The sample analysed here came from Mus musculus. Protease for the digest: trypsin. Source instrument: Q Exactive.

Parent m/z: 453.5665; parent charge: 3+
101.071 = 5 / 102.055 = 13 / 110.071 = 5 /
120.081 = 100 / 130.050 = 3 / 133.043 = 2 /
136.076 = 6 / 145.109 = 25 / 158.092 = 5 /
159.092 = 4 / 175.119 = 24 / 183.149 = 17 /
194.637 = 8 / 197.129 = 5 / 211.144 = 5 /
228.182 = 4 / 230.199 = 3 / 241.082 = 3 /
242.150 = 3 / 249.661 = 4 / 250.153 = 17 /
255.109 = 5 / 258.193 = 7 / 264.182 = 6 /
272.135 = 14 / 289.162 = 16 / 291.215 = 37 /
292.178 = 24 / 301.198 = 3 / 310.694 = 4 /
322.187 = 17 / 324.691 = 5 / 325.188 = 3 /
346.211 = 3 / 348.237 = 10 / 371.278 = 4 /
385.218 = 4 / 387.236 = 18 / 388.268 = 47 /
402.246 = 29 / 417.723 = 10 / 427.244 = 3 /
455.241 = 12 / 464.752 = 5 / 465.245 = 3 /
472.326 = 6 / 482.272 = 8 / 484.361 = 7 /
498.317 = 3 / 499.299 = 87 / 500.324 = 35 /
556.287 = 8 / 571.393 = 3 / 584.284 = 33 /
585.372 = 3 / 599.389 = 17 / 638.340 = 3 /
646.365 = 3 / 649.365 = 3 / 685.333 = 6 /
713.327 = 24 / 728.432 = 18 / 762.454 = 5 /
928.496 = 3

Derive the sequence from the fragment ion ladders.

Precursor record: m/z 453.5665 | charge 3+ | neutral mass 1357.678 Da.

Reading from the C-terminal end, the y series starts at water plus a proton (19.018):
y1 175.119: +156.101 = R
y2 289.162: +114.043 = N
y3 402.246: +113.084 = L/I
y4 499.299: +97.053 = P
y5 646.365: +147.066 = F
Subtract the last y ion from the whole peptide (MH+): 712.32 = a gap that this step does not resolve

b ladder (N-terminus first), start = proton (1.007):
b1 292.178: +291.171 = F with the terminal +144.10
b2 455.241: +163.063 = Y
b3 584.284: +129.043 = E
b4 713.327: +129.043 = E

With a calculated mass of 1357.679 Da, [iTRAQ4plex]-FYEEFPINR is the matched peptide. These steps cannot tell L from I.

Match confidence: 99%
Peak identities: imm(F) (120.08), y4 (499.30), b3 (584.28), y3 (402.25), cleaved tag (145.11), b4 (713.33), b1 (292.18), y1 (175.12), y4++ (250.15), PI-CO internal (183.15), y2 (289.16), y2-NH3 (272.14), imm(E) (102.06), b2 (455.24), a3 (556.29), y4-NH3 (482.27), a1 (264.18), imm(Y) (136.08), a4 (685.33), PI internal (211.14), y1-NH3 (158.09), y3-NH3 (385.22), y5 (646.37), PIN internal (325.19), a2 (427.24)